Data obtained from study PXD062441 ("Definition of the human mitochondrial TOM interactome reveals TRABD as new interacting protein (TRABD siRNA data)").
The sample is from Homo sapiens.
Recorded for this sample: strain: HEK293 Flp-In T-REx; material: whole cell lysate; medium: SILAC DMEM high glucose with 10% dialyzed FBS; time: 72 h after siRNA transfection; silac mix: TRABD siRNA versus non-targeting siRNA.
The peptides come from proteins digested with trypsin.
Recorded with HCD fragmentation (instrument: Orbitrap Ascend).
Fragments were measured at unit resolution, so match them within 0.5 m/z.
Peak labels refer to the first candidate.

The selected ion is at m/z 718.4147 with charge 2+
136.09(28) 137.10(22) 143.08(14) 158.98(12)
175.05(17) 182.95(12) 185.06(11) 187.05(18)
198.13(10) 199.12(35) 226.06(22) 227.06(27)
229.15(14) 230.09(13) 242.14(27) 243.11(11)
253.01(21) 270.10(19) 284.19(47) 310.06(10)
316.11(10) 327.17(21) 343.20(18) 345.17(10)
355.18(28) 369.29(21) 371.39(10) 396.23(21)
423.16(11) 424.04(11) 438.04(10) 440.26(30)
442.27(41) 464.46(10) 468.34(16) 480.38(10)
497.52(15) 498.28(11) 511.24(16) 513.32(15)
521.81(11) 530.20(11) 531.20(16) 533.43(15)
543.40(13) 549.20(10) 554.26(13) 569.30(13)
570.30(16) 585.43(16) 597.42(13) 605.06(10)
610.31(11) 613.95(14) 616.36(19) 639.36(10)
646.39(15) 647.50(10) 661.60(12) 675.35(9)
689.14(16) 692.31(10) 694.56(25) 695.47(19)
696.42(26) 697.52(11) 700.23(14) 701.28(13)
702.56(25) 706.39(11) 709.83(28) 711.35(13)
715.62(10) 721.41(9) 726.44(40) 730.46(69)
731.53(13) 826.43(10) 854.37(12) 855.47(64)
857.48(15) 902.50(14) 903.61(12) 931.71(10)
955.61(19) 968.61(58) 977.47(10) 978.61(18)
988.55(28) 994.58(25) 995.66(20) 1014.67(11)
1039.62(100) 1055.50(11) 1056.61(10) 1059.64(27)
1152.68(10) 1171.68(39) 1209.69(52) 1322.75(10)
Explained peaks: 396.23 y4; 511.24 y5 +D; 639.36 y6 +Q; 726.44 y7 +S; 855.47 y8 +E; 968.61 y9 +I; 1039.62 y10 +A; 1152.68 y11 +L; 1209.69 y12 +G; 1322.75 y13 +L; 227.06 b2 +IL; 284.19 b3 +G; 468.34 b5 +LA; 199.12 a2; 369.29 a4
Top candidate: ILGLAIESQDAGIK[Label:13C(6)15N(2)]
P(correct): 99%
Other candidates: -
Molecular formula: C57[13C]6H110N14[15N]2O21; Calculated mass: 1434.8173 Da; Intensity explained: 28%; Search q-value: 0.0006; Protein: Synaptosomal-associated protein 23 (SNAP23, O00161); Residues: 27-40; Observed mass: 1434.815 Da; Residues whose order the peaks leave open: A11-K14